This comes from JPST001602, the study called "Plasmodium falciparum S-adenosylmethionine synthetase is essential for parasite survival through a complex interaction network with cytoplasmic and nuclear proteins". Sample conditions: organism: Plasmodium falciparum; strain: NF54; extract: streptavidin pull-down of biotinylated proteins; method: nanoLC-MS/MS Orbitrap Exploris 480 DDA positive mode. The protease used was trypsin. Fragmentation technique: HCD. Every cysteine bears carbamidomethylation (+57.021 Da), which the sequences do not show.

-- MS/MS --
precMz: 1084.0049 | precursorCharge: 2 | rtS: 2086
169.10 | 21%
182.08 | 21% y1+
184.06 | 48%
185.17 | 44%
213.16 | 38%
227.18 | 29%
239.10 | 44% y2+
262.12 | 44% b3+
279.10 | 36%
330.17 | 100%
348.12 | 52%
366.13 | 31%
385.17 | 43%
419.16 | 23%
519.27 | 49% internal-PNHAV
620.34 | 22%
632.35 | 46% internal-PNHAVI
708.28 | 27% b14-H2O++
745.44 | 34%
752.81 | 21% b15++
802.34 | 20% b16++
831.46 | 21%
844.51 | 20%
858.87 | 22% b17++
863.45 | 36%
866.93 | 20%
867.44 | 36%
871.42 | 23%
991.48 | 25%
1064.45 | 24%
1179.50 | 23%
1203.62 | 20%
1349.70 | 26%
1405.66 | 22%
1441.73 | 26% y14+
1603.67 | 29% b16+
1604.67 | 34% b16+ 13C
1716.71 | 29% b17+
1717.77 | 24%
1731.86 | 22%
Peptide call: GGFYDGECGAAPNHAVILVGY
Probability: 0.80
Not ruled out: anything else (confidence 0.20)